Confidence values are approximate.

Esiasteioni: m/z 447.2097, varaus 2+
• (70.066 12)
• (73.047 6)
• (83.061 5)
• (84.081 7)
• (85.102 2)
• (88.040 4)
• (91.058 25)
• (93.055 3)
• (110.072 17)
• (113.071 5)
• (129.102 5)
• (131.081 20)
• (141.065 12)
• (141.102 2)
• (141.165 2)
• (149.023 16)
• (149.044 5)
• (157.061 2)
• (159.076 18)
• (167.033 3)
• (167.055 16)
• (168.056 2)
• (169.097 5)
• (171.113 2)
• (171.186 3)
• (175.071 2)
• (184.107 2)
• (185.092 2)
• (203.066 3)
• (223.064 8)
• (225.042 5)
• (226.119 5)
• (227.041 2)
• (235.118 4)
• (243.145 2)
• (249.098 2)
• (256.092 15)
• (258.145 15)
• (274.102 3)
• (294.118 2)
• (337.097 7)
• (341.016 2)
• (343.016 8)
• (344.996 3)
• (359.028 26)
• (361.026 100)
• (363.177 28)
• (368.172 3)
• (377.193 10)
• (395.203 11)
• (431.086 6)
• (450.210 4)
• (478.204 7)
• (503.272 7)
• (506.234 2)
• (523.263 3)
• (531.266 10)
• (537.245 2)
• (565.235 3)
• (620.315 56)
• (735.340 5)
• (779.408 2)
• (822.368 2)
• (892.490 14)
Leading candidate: ASDPQHPAA - 99%
PTMs: none
Molecular formula: C37H56N12O14
Monoisotopic mass: 892.4039 Da
Backbone bonds with an ion: 6 of 8
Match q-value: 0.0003
Source protein: Synaptic vesicle membrane protein VAT-1 homolog (VAT1, Q99536)
Residues whose order the peaks leave open: P7-A9
Matched peaks: 70.07: imm(P), 88.04: imm(D), 110.07: imm(H), 131.08: a2, 141.07: b2-H2O, 159.08: b2, 256.09: b3-H2O, 258.15: y3, 274.10: b3, 363.18: internal PQH, 368.17: y7^2, 377.19: y4-H2O, 395.20: y4, 478.20: internal DPQH, 506.23: y5-NH3, 523.26: y5, 531.27: internal PQHPA, 620.32: y6, 735.34: y7, 822.37: y8

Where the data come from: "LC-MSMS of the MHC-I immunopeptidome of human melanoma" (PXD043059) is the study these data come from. The sample was obtained from Homo sapiens. Conditions of this sample: extract: MHC class I immunoprecipitated peptides. Digestion protocol: none (no protease). Instrument: orbitrap.